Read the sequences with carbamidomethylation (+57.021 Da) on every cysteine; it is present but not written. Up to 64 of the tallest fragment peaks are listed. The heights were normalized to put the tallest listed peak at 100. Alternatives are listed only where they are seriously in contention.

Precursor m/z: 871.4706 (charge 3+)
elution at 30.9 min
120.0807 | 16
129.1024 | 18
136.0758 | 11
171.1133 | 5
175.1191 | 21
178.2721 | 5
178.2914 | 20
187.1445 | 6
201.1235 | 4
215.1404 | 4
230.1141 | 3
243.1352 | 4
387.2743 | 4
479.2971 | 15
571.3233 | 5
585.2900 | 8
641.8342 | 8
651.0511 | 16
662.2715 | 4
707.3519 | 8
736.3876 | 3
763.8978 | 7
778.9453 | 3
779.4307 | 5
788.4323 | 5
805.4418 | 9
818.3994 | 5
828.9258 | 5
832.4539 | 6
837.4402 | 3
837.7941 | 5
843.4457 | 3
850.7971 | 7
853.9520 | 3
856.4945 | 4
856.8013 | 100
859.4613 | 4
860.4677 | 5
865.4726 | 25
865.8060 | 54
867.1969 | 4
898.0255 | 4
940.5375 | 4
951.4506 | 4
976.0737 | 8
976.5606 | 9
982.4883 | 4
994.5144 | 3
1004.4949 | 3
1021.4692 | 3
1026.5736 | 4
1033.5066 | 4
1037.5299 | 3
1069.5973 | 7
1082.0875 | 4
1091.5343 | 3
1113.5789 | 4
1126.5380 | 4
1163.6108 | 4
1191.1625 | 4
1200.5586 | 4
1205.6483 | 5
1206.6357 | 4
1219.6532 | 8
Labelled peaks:
m/z 175.1191: y1
m/z 387.2743: y3
m/z 479.2971: y8++
m/z 898.0255: y15++
m/z 976.0737: y16++
m/z 805.4418: y20+++
m/z 837.7941: y21+++
m/z 662.2715: b6
m/z 585.2900: b10++
m/z 641.8342: b11++
m/z 707.3519: b12++
m/z 763.8978: b13++
m/z 1113.5789: b19++
m/z 1219.6532: b21++
m/z 1069.5973: y9-NH3
m/z 1082.0875: y18-NH3++
m/z 171.1133: a2
m/z 865.4726: prec-H2O+++
m/z 865.8060: prec-NH3+++
m/z 120.0807: immonium F
ID: TPSFNDRTHLLMLEATIREVLR
Confidence: 90%
PTMs: none | Error: -0.2 ppm | Share of listed intensity explained: 40% | Cleavages seen: 11 of 21 | Source protein: Steroid 17-alpha-hydroxylase/17,20 lyase (Cyp17a1, P27786) | Position in protein: 340-361 | Organism: Mus musculus

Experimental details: organism=Mus musculus. Experimental condition: material: chromatoid body from testis; genotype: Smg6 germ-cell conditional knockout (Ngn3-Cre); extract: DDX4 immunoprecipitation (chromatoid body isolation). Proteolysis was carried out with trypsin. Instrument: LTQ Orbitrap Elite, HCD.